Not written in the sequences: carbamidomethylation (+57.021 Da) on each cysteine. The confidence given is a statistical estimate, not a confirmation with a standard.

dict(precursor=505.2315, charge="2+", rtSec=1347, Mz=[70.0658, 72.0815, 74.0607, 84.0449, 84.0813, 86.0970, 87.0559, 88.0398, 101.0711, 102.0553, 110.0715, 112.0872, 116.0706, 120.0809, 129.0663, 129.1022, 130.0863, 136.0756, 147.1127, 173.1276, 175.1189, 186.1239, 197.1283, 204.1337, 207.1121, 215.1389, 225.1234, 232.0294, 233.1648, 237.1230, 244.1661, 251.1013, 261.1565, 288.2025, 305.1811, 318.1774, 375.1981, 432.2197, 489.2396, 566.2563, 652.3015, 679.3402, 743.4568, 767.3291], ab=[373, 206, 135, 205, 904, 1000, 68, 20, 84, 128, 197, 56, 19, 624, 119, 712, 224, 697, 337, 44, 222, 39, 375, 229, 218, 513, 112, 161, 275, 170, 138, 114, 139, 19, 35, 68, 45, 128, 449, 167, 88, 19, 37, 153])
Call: EIDYGGGGGGK - 99%
PTMs: none
Calculated mass: 1008.4512 Da
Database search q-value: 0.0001
Order not fixed by the main ion series: E1-I2
Peak annotations:
m/z 86.0970: immonium L/I
m/z 84.0813: immonium K-NH3
m/z 129.1022: y1-H2O
m/z 136.0756: immonium Y
m/z 215.1389: a2
m/z 489.2396: y7
m/z 147.1127: y1
m/z 204.1337: y2
m/z 130.0863: y1-NH3
m/z 84.0449: immonium E-H2O
m/z 767.3291: y9
m/z 261.1565: y3
m/z 432.2197: y6
m/z 102.0553: a1
m/z 225.1234: b2-H2O
m/z 652.3015: y8
m/z 318.1774: y4
m/z 375.1981: y5
m/z 186.1239: y2-H2O
m/z 88.0398: immonium D

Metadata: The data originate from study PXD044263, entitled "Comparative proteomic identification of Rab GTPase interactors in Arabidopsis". The sample derives from Arabidopsis thaliana. For digestion, trypsin was used. Instrument | Q Exactive.